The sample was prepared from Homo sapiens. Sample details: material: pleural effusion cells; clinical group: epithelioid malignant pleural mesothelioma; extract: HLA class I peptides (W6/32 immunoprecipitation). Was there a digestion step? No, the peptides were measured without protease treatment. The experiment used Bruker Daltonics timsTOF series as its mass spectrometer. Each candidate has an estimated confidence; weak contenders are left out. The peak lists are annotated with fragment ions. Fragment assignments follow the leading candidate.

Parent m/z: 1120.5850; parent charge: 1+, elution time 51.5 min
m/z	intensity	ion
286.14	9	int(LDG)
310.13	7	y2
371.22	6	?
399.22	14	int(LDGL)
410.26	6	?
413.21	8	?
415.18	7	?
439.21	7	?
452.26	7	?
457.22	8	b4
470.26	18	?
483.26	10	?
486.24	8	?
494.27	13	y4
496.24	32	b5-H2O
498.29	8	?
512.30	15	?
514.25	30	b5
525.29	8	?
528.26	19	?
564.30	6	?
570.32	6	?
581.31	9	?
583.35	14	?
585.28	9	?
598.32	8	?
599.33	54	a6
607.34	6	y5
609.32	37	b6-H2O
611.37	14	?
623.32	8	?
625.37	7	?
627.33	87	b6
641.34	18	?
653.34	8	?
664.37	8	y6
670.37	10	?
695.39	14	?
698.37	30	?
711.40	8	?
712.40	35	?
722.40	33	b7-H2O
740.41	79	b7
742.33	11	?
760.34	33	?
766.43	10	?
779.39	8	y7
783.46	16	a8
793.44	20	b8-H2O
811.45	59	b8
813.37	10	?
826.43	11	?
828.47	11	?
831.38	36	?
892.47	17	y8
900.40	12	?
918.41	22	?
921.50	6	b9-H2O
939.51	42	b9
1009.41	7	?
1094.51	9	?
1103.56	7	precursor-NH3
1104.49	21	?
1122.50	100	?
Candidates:
1. EVLDGLLAQY (0.99)
Mods: none | Elemental formula: C51H81N11O17 | Theoretical neutral mass: 1119.5812 Da | Protein: Insulin-like growth factor 2 mRNA-binding protein 2 (IGF2BP2, Q9Y6M1) | Species: Homo sapiens | Measured neutral mass: 1119.578 Da